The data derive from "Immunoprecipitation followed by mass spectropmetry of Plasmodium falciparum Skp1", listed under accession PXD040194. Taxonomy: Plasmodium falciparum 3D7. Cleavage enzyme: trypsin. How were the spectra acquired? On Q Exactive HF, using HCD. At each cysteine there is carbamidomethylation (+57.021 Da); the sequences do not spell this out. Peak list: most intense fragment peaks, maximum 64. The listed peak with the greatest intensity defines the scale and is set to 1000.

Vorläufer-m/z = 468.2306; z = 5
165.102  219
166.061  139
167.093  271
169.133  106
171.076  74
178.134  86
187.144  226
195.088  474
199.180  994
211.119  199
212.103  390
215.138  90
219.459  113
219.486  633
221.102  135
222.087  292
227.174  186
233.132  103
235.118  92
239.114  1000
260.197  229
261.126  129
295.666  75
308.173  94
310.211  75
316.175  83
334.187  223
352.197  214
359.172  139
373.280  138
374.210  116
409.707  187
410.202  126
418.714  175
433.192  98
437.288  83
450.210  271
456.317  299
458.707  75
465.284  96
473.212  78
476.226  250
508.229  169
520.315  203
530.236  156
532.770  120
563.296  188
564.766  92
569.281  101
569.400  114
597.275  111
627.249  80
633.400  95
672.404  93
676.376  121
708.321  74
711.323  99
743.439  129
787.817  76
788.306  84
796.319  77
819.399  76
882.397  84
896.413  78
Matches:
  IITHPNFNGNTLDNDIM(+15.99)LIK with a calcium ion in place of two protons (+37.947 Da); the site is not settled: 40%
Neutral mass: 2336.117 Da
Assignments:
165.102  219 ?
166.061  139 ?
167.093  271 ?
169.133  106 ?
171.076  74 ?
178.134  86 ?
187.144  226 y3++
195.088  474 ?
199.180  994 a2
211.119  199 ?
212.103  390 ?
215.138  90 ?
219.459  113 ?
219.486  633 ?
221.102  135 ?
222.087  292 ?
227.174  186 b2
233.132  103 ?
235.118  92 ?
239.114  1000 ?
260.197  229 y2
261.126  129 ?
295.666  75 ?
308.173  94 ?
310.211  75 b3-H2O
316.175  83 ?
334.187  223 internal-ITH-H2O
352.197  214 internal-ITH
359.172  139 internal-PNF
373.280  138 y3
374.210  116 internal-IM(+15.99)L
409.707  187 ?
410.202  126 ?
418.714  175 ?
433.192  98 ?
437.288  83 a4
450.210  271 internal-THPN
456.317  299 y4-CH4SO
458.707  75 ?
465.284  96 b4
473.212  78 internal-PNFN
476.226  250 y8-CH4SO++
508.229  169 y8++
520.315  203 y4
530.236  156 internal-PNFNG
532.770  120 y9-CH4SO++
563.296  188 ?
564.766  92 y9++
569.281  101 ?
569.400  114 y5-CH4SO
597.275  111 ?
627.249  80 ?
633.400  95 y5
672.404  93 ?
676.376  121 b6
708.321  74 ?
711.323  99 ?
743.439  129 ?
787.817  76 ?
788.306  84 ?
796.319  77 ?
819.399  76 ?
882.397  84 ?
896.413  78 ?